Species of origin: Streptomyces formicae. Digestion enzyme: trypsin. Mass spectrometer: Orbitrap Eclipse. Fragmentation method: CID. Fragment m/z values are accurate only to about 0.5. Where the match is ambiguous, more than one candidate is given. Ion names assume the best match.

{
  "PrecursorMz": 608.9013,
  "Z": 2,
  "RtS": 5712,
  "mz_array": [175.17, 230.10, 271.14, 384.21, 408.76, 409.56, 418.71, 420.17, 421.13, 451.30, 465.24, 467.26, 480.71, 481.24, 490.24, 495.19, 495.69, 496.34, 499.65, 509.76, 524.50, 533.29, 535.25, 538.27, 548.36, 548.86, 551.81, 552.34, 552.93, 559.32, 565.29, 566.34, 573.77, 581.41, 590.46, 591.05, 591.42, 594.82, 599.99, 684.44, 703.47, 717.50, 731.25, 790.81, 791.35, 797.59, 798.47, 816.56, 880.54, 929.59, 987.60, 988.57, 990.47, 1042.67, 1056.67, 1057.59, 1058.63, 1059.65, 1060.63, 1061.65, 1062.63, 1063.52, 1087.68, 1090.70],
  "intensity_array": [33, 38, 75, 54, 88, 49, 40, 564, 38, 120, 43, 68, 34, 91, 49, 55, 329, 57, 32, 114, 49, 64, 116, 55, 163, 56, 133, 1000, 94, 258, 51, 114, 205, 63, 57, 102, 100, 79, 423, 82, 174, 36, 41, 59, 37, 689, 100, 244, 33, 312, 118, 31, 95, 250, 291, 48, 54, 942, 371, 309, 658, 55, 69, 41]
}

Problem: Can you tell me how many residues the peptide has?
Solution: Residue count: 8.

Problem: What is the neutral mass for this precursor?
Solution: Evaluating 2 × (m/z − 1.00728) gives 1215.788 Da.

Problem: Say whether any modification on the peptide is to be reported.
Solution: Modified: yes (a TMTpro tag on the N-terminus).

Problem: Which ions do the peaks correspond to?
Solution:
797.59	y7
420.17	b1
599.99	precursor-H2O^2
929.59	b6
1042.67	b7
816.56	b5
703.47	b4
684.44	y6
271.14	y2-NH3
533.29	b2
496.34	y4-H2O
590.46	b3
384.21	y3-NH3
421.13	b1 13C
175.17	y1

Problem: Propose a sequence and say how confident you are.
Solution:
  (+304.21)-DLGLLLLR: secure